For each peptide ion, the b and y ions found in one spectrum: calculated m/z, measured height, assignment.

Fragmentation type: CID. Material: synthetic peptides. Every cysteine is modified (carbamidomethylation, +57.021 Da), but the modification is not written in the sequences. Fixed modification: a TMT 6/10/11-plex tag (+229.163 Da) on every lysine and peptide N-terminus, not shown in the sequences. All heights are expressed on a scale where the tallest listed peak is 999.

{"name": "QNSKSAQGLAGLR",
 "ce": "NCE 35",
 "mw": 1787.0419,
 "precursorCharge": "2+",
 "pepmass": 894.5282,
 "msms": [[345.2245,90,"y3+"],[358.2288,140,"b1+"],[416.2616,100,"y4+"],[472.2717,110,"b2+"],[529.3456,60,"y5+"],[537.8190,40,"b6++"],[559.3038,100,"b3+"],[586.3671,230,"y6+"],[601.8483,200,"b7++"],[615.3800,100,"y10++"],[630.3591,539,"b8++"],[658.8960,170,"y11++"],[686.9011,410,"b9++"],[714.4257,200,"y7+"],[715.9175,310,"y12++"],[722.4196,470,"b10++"],[750.9304,999,"b11++"],[785.4628,260,"y8+"],[807.4724,709,"b12++"],[872.4948,679,"y9+"],[916.5616,210,"b4+"],[1003.5937,160,"b5+"],[1074.6307,200,"b6+"],[1202.6893,290,"b7+"],[1229.7527,140,"y10+"],[1259.7108,110,"b8+"],[1316.7848,210,"y11+"],[1372.7949,160,"b9+"],[1430.8276,330,"y12+"],[1443.8320,140,"b10+"],[1500.8535,120,"b11+"],[1613.9375,400,"b12+"]]}

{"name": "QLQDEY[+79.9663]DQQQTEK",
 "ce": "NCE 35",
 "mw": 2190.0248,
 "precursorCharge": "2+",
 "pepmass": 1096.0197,
 "msms": [[358.2288,210,"b1+"],[376.2757,270,"y1+"],[471.3128,240,"b2+"],[505.3183,100,"y2+"],[553.2880,10,"y7++"],[599.3714,230,"b3+"],[606.3660,180,"y3+"],[674.8028,20,"y8++"],[714.3984,869,"b4+"],[734.4246,140,"y4+"],[796.8376,100,"y10++"],[843.4410,220,"b5+"],[860.8669,10,"y11++"],[862.4832,180,"y5+"],[917.4089,40,"y12++"],[990.5417,999,"y6+"],[1086.4706,190,"b6+"],[1105.5687,120,"y7+"],[1201.4976,949,"b7+"],[1329.5562,140,"b8+"],[1348.5984,120,"y8+"],[1457.6147,120,"b9+"],[1477.6410,160,"y9+"],[1585.6733,170,"b10+"],[1592.6678,180,"y10+"],[1686.7209,40,"b11+"],[1720.7264,10,"y11+"],[1815.7635,190,"b12+"],[1833.8105,140,"y12+"]]}

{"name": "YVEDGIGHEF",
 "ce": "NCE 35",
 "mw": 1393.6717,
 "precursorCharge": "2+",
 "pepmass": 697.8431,
 "msms": [[393.2336,10,"b1+"],[432.1878,50,"y3+"],[489.2092,60,"y4+"],[492.3019,20,"b2+"],[550.7823,440,"b8++"],[602.2933,20,"y5+"],[615.3036,999,"b9++"],[621.3445,50,"b3+"],[659.3148,140,"y6+"],[736.3715,250,"b4+"],[774.3417,20,"y7+"],[793.3929,60,"b5+"],[906.4770,220,"b6+"],[963.4985,290,"b7+"],[1002.4527,10,"y9+"],[1100.5574,40,"b8+"]]}

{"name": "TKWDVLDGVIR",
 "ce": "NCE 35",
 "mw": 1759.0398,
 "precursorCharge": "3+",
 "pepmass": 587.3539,
 "msms": [[175.1190,30,"y1+"],[331.2179,20,"b1+"],[344.7415,30,"b2++"],[437.7812,40,"b3++"],[444.2929,519,"y4+"],[495.2946,689,"b4++"],[544.8289,110,"b5++"],[559.3198,30,"y5+"],[601.3709,60,"b6++"],[658.8843,999,"b7++"],[672.4039,50,"y6+"],[687.3951,200,"b8++"],[688.4758,80,"b2+"],[715.4219,20,"y10++"],[736.9293,270,"b9++"],[771.4723,310,"y7+"],[793.4713,190,"b10++"],[886.4993,20,"y8+"],[1072.5786,10,"y9+"]]}

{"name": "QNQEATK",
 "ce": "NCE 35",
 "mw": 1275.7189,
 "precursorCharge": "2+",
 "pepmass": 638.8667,
 "msms": [[339.2052,20,"y4++"],[358.2288,440,"b1+"],[376.2757,450,"y1+"],[460.2560,70,"y6++"],[472.2717,280,"b2+"],[477.3234,450,"y2+"],[548.3605,589,"y3+"],[600.3303,320,"b3+"],[677.4031,240,"y4+"],[729.3729,679,"b4+"],[800.4100,330,"b5+"],[805.4617,220,"y5+"],[901.4577,270,"b6+"],[919.5046,999,"y6+"]]}

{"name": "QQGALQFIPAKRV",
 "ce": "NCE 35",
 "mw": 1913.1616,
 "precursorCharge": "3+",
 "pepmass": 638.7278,
 "msms": [[358.2288,163,"b1+"],[400.2712,209,"y5++"],[456.8132,93,"y6++"],[486.2874,93,"b2+"],[530.3475,163,"y7++"],[543.3088,139,"b3+"],[594.3767,93,"y8++"],[614.3459,557,"b4+"],[631.4453,46,"y3+"],[650.9188,70,"y9++"],[686.4373,116,"y10++"],[702.4824,46,"y4+"],[714.9481,255,"y11++"],[727.4300,209,"b5+"],[778.9774,488,"y12++"],[799.5352,999,"y5+"],[820.9980,139,"b11++"],[855.4886,441,"b6+"],[912.6192,93,"y6+"],[1002.5570,302,"b7+"],[1059.6876,116,"y7+"],[1115.6411,139,"b8+"],[1187.7462,23,"y8+"]]}

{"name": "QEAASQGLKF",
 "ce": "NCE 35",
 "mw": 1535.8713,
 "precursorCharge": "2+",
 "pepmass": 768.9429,
 "msms": [[358.2288,180,"b1+"],[487.2714,310,"b2+"],[523.3442,210,"y2+"],[558.3085,250,"b3+"],[629.3456,220,"b4+"],[636.4282,70,"y3+"],[686.4034,999,"b9++"],[693.4497,250,"y4+"],[716.3776,110,"b5+"],[821.5082,90,"y5+"],[844.4362,130,"b6+"],[901.4577,110,"b7+"],[908.5403,280,"y6+"],[979.5774,230,"y7+"],[1014.5417,200,"b8+"],[1050.6145,300,"y8+"],[1179.6571,210,"y9+"]]}

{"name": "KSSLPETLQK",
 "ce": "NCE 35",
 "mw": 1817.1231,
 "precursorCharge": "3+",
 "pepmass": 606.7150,
 "msms": [[252.6708,23,"y2++"],[294.2177,35,"b1++"],[309.2128,46,"y3++"],[337.7337,105,"b2++"],[376.2757,500,"y1+"],[381.2497,709,"b3++"],[424.2580,813,"y5++"],[437.7917,999,"b4++"],[472.7843,407,"y6++"],[486.3181,186,"b5++"],[504.3343,709,"y2+"],[529.3264,70,"y7++"],[550.8394,964,"b6++"],[587.4281,256,"b1+"],[617.4184,302,"y3+"],[657.9053,395,"b8++"],[674.4601,12,"b2+"],[718.4661,523,"y4+"],[721.9346,349,"b9++"],[761.4922,70,"b3+"],[847.5087,139,"y5+"],[874.5762,511,"b4+"],[944.5614,604,"y6+"],[1057.6455,58,"y7+"],[1100.6716,35,"b6+"],[1144.6775,12,"y8+"],[1231.7096,23,"y9+"]]}

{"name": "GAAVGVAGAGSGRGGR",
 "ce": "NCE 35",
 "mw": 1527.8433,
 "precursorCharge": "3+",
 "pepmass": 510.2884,
 "msms": [[175.1190,25,"y1+"],[251.6459,12,"y5++"],[287.1917,37,"b1+"],[289.1619,99,"y3+"],[295.1619,37,"y6++"],[323.6726,62,"y7++"],[358.2288,74,"b2+"],[359.1912,62,"y8++"],[387.7019,136,"y9++"],[423.2205,210,"y10++"],[429.2659,222,"b3+"],[472.7547,74,"y11++"],[502.2845,49,"y5+"],[528.3343,136,"b4+"],[550.7996,86,"y13++"],[585.3558,999,"b5+"],[586.3182,542,"y14++"],[589.3165,37,"y6+"],[620.8516,185,"b13++"],[621.8367,136,"y15++"],[646.3380,148,"y7+"],[677.8730,382,"b15++"],[684.4242,481,"b6+"],[717.3751,49,"y8+"],[755.4613,148,"b7+"],[774.3965,111,"y9+"],[812.4828,111,"b8+"],[845.4337,86,"y10+"],[883.5199,37,"b9+"]]}

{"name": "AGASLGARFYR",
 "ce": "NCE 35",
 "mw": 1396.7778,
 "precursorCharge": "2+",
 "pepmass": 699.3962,
 "msms": [[301.2073,222,"b1+"],[338.1823,111,"y2+"],[358.2288,166,"b2+"],[429.2659,278,"b3+"],[457.2745,389,"b8++"],[485.2507,444,"y3+"],[516.2979,333,"b4+"],[520.7855,55,"y9++"],[530.8087,222,"b9++"],[549.2961,166,"y10++"],[612.3403,999,"b10++"],[629.3820,278,"b5+"],[641.3518,166,"y4+"],[686.4034,166,"b6+"],[757.4406,166,"b7+"],[769.4104,166,"y6+"],[882.4944,111,"y7+"],[913.5417,278,"b8+"],[969.5265,166,"y8+"],[1040.5636,55,"y9+"],[1060.6101,111,"b9+"],[1097.5851,166,"y10+"],[1223.6735,777,"b10+"]]}

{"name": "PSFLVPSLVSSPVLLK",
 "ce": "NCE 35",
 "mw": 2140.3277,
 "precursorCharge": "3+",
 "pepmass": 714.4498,
 "msms": [[301.7256,20,"y3++"],[376.2757,879,"y1+"],[399.7862,150,"y5++"],[414.2550,20,"b2+"],[443.3022,90,"y6++"],[486.8182,90,"y7++"],[489.3598,679,"y2+"],[561.3234,80,"b3+"],[592.8944,70,"y9++"],[602.4438,340,"y3+"],[636.4105,50,"y10++"],[674.4075,140,"b4+"],[684.9368,280,"y11++"],[701.5123,180,"y4+"],[734.4710,50,"y12++"],[773.4759,889,"b5+"],[791.0131,40,"y13++"],[798.5651,999,"y5+"],[864.5472,10,"y14++"],[870.5287,60,"b6+"],[885.5970,220,"y6+"],[908.0633,30,"y15++"],[957.5607,40,"b7+"],[972.6291,220,"y7+"],[1070.6448,130,"b8+"],[1071.6975,110,"y8+"],[1169.7131,160,"b9+"],[1184.7816,20,"y9+"],[1256.7452,50,"b10+"],[1271.8136,30,"y10+"],[1343.7772,220,"b11+"]]}